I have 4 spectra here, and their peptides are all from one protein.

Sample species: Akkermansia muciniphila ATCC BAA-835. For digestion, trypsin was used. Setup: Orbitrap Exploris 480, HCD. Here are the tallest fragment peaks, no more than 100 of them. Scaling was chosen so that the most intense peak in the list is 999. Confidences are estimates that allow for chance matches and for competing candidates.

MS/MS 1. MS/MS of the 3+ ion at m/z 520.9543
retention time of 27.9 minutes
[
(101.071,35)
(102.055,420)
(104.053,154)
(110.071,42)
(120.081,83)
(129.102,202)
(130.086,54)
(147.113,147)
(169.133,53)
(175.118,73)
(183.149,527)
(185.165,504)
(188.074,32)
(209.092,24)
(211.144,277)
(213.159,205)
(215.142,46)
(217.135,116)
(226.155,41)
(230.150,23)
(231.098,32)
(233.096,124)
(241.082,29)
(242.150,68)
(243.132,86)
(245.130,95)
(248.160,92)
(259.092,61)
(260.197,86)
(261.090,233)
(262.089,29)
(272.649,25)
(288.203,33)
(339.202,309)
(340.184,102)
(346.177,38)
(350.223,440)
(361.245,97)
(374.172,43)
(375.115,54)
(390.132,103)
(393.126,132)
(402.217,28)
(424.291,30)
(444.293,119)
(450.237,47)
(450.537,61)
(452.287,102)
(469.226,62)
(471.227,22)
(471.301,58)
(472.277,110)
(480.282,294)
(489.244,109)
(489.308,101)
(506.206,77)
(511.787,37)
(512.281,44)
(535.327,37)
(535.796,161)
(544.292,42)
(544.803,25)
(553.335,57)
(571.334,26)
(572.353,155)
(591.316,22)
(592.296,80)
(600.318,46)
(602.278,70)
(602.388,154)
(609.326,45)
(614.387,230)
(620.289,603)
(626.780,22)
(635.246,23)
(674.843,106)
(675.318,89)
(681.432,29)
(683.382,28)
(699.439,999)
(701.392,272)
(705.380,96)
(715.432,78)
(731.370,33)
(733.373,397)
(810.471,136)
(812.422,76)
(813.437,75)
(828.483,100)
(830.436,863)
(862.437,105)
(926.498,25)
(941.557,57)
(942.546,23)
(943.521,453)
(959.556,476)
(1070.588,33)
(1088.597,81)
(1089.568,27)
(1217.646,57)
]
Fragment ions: 102.055: immonium E; 104.053: immonium M; 120.081: immonium F; 129.102: y1-H2O; 130.086: y1-NH3; 147.113: y1; 185.165: a2; 213.159: b2; 260.197: y2; 346.177: internal PFT; 374.172: internal LME; 390.132: internal MEE; 480.282: y8++; 535.796: y9-H2O++; 544.803: y9++; 600.318: y10-H2O++; 609.326: y10++; 614.387: y5; 674.843: y11++; 715.432: y6; 959.556: y8; 1070.588: y9-H2O; 1088.597: y9; 1217.646: y10
Assignment: VLMEEPFTPKELK
Match probability: 0.90

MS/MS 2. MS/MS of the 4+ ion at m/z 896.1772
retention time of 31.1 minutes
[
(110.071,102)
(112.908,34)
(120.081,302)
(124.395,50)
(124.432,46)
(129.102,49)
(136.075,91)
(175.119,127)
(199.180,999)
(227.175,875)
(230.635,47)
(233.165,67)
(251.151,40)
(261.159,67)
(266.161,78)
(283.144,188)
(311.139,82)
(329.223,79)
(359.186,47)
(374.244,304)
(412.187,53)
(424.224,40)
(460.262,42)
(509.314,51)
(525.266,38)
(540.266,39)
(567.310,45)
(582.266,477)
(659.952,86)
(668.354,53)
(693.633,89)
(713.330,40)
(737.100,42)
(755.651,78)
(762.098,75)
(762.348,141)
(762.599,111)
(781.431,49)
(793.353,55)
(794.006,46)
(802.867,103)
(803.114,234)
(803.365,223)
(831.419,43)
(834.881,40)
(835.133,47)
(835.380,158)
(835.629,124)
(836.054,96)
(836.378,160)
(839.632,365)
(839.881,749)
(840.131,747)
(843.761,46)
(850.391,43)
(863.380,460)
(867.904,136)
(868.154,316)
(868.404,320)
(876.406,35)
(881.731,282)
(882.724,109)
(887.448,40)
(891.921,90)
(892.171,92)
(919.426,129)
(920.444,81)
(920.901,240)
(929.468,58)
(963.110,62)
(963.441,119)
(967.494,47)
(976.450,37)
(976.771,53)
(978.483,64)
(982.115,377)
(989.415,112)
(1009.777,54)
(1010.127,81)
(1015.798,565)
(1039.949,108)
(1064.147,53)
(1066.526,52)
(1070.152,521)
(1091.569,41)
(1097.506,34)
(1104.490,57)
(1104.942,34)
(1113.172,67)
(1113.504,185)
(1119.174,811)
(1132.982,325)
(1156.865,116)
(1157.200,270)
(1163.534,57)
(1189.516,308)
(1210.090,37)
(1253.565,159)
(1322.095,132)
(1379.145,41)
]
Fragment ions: 110.071: immonium H; 120.081: immonium F; 136.075: immonium Y; 175.119: y1; 199.180: a2; 227.175: b2; 230.635: y3++; 233.165: internal LF-CO; 251.151: internal IH; 261.159: internal LF; 266.161: internal HK; 283.144: internal FY-CO; 311.139: internal FY; 359.186: y5++; 374.244: b3; 412.187: internal FYT; 424.224: internal LFY; 460.262: y3; 582.266: y8++; 659.952: y16+++; 693.633: y17+++; 755.651: y19+++; 793.353: y20+++; 802.867: y27++++; 803.114: y27++++ isotope; 803.365: y27++++ 2nd isotope; 836.054: y21+++; 839.632: y28++++; 839.881: y28++++ isotope; 840.131: y28++++ 2nd isotope; 863.380: y14++; 867.904: y29++++; 868.154: y29++++ isotope; 868.404: y29++++ 2nd isotope; 881.731: y22+++; 891.921: precursor-NH3++++; 892.171: precursor-NH3++++ isotope; 919.426: y23+++; 920.901: y15++; 963.110: y24+++; 963.441: y24+++ isotope; 982.115: y25+++; 989.415: y16++; 1015.798: y26+++; 1039.949: y17++; 1070.152: y27+++; 1119.174: y28+++; 1132.982: y19++; 1156.865: y29+++; 1157.200: y29+++ isotope; 1163.534: y8; 1189.516: y20++; 1210.090: b22++; 1253.565: y21++; 1322.095: y22++
Assignment: ILFYTGMIHKIGETHDGSTTTDWMEQERER
Match probability: 0.99

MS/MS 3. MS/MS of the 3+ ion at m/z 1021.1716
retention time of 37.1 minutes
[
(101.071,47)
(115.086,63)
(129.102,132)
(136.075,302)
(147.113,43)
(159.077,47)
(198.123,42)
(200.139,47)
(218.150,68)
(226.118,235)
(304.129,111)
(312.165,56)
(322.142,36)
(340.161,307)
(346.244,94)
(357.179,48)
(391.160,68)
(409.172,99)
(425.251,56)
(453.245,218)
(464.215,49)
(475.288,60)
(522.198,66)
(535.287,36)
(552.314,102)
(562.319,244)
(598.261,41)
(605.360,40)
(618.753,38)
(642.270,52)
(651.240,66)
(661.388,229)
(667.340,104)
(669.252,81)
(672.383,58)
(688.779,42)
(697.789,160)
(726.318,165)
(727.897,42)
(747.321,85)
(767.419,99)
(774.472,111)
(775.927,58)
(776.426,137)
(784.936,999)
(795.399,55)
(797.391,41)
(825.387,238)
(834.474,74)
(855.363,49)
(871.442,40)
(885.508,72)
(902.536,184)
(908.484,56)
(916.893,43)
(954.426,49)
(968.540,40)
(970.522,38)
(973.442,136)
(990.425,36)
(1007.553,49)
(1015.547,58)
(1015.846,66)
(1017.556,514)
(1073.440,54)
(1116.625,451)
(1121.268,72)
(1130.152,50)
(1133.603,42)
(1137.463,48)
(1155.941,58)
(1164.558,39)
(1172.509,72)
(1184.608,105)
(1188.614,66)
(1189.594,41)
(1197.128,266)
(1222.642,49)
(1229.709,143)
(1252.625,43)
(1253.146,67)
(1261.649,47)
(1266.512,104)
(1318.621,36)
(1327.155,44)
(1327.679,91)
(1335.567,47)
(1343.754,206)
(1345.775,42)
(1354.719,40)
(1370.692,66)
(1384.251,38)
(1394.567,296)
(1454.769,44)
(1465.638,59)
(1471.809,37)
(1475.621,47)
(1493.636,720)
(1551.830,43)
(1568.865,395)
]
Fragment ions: 101.071: immonium Q; 129.102: y1-H2O; 136.075: immonium Y; 147.113: y1; 159.077: b2; 198.123: internal PQ-CO; 200.139: y2-H2O; 218.150: y2; 226.118: internal PQ; 304.129: b3-H2O; 322.142: b3; 340.161: internal PQN; 346.244: y3; 357.179: internal EQV; 391.160: b4-H2O; 409.172: b4; 453.245: internal QVPQ; 475.288: y4; 522.198: b5-H2O; 552.314: internal PQNLV; 562.319: y5; 598.261: internal PSHFE; 651.240: b6-H2O; 661.388: y6; 667.340: internal PQNLVD; 669.252: b6; 672.383: y12++; 688.779: b12-H2O++; 697.789: b12++; 726.318: internal PSHFEQ; 727.897: y13-NH3++; 747.321: b13++; 774.472: y7; 775.927: y14-H2O++; 776.426: y14-NH3++; 784.936: y14++; 834.474: y15++; 885.508: y8-NH3; 902.536: y8; 916.893: b16++; 973.442: b17++; 1017.556: y9; 1116.625: y10; 1137.463: b10; 1188.614: y21-NH3++; 1197.128: y21++; 1229.709: y11; 1253.146: y22-NH3++; 1261.649: y22++; 1266.512: b11; 1343.754: y12; 1370.692: y24++; 1394.567: b12; 1465.638: a13; 1471.809: y13; 1475.621: b13-H2O; 1493.636: b13; 1551.830: y14-NH3; 1568.865: y14
Assignment: ASYSMEPSHFEQVPQNLVDQIVSEKAK
Match probability: 0.99

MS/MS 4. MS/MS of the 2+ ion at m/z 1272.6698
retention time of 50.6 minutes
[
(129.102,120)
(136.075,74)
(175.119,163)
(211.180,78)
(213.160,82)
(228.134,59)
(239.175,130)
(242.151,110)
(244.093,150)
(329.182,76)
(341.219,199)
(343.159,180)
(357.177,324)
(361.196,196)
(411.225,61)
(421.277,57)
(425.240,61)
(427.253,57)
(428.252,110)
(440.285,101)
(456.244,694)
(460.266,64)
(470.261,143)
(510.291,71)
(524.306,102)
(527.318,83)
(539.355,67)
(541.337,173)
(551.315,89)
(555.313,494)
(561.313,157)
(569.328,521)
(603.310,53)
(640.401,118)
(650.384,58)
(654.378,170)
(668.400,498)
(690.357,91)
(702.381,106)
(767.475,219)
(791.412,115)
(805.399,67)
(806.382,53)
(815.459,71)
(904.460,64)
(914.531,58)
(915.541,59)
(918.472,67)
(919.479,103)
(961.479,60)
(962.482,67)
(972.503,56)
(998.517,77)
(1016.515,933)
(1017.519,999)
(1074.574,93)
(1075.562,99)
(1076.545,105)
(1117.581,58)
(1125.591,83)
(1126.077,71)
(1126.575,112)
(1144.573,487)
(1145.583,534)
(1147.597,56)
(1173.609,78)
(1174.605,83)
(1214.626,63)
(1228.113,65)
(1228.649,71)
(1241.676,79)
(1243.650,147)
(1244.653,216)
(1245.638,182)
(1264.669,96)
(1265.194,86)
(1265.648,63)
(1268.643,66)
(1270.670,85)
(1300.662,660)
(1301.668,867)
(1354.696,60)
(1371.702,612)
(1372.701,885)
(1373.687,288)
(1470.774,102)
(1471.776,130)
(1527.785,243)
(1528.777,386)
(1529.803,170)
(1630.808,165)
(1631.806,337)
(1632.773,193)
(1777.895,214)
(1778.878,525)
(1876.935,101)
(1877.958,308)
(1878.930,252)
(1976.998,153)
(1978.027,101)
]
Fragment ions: 175.119: y1; 213.160: b2; 228.134: internal VQ; 242.151: internal GAI; 244.093: internal DGA; 341.219: internal GAIV; 357.177: internal LDGA; 361.196: y2; 428.252: a5; 456.244: b5; 460.266: y3; 541.337: a6; 551.315: b6-H2O; 561.313: y4; 569.328: b6; 640.401: a7; 650.384: b7-H2O; 668.400: b7; 690.357: y5; 767.475: b8; 791.412: y6; 914.531: b9; 915.541: b9 isotope; 919.479: y7; 998.517: y8-H2O; 1016.515: y8; 1017.519: y8 isotope; 1074.574: b11; 1126.575: y9-H2O; 1144.573: y9; 1145.583: y9 isotope; 1214.626: y23-NH3++; 1243.650: y10; 1244.653: b13; 1300.662: y11; 1301.668: b14; 1354.696: y12-NH3; 1371.702: y12; 1372.701: y12 isotope; 1470.774: y13; 1471.776: y13 isotope; 1527.785: y14; 1528.777: y14 isotope; 1630.808: y15; 1777.895: y16; 1876.935: y17
Assignment: VLDGAIVVFCGVAGVQPQTETVWR
Match probability: 0.99

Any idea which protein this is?
Elongation factor G (fusA, B2UMU2).

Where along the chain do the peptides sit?
ILFYTGMIHKIGETHDGSTTTDWMEQERER (37-66), VLDGAIVVFCGVAGVQPQTETVWR (119-142), VLMEEPFTPKELK (252-264), ASYSMEPSHFEQVPQNLVDQIVSEKAK (689-715).

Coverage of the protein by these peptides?
In residues: 94 of 715, or 13%.